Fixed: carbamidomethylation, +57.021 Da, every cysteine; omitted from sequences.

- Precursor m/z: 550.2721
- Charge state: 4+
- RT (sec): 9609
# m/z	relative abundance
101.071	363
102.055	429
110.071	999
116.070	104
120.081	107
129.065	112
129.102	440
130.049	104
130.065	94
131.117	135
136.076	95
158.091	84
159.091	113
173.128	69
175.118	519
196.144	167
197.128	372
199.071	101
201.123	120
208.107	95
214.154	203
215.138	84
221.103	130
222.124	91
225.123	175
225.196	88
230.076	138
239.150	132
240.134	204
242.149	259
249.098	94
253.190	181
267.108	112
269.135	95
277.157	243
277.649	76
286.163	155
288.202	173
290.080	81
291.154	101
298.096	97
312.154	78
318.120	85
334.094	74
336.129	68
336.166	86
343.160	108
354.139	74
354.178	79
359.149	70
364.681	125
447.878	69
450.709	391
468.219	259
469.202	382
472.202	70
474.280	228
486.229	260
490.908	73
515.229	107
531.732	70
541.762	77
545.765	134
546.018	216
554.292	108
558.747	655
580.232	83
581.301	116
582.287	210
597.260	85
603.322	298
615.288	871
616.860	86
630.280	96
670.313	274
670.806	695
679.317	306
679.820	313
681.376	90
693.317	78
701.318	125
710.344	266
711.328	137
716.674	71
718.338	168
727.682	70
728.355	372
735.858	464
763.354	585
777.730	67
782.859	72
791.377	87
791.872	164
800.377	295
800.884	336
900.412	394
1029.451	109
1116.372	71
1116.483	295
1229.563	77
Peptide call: QKNDIELQLSEHCEWLR
Confidence: 0.99
PTMs: only the fixed ones
Formula: C94H148N28O31S
Calculated mass: 2197.0586 Da
Share of listed intensity explained: 74%
Species: Brugia malayi
Ion assignments:
101.071,a1
102.055,imm(E)
110.071,imm(H)
120.081,b2-H2O(2+)
158.091,y1-NH3
159.091,imm(W)
173.128,internal-LS-CO
175.118,y1
201.123,internal-LS
214.154,internal-LQ-CO
230.076,internal-ND
239.150,b2-H2O
240.134,b2-NH3
242.149,internal-LQ
249.098,internal-EH-H2O
267.108,internal-EH
288.202,y2
290.080,internal-CE
291.154,b5-H2O(2+)
298.096,internal-HC
336.129,internal-SEH-H2O
343.160,internal-NDI
354.139,internal-SEH
354.178,b3-NH3
364.681,b6(2+)
450.709,y6(2+)
468.219,b4-H2O
469.202,b4-NH3
472.202,internal-NDIE
474.280,y3
486.229,b4
490.908,y11(3+)
515.229,y7(2+)
545.765,precursor-H2O(4+)
546.018,precursor-NH3(4+)
558.747,y8(2+)
581.301,b5-H2O
582.287,b5-NH3
603.322,y4
615.288,y9(2+)
670.313,y10-H2O(2+)
670.806,y10-NH3(2+)
679.317,y10(2+)
679.820,y10(2+) M+1
710.344,b6-H2O
711.328,b6-NH3
728.355,b6
735.858,y11(2+)
763.354,y5
791.377,y12-H2O(2+)
791.872,y12-NH3(2+)
800.377,y12(2+)
800.884,y12(2+) M+1
900.412,y6
1029.451,y7
1116.483,y8
1229.563,y9

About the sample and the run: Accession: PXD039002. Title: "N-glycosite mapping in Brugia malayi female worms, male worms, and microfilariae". The analysed material came from Brugia malayi. Sample conditions: material: whole worms; time: adult male; treatment: PNGase F deglycosylation in 18O water; extract: total tryptic peptides (no enrichment). Cleavage enzyme: trypsin. MS/MS acquired on Q Exactive.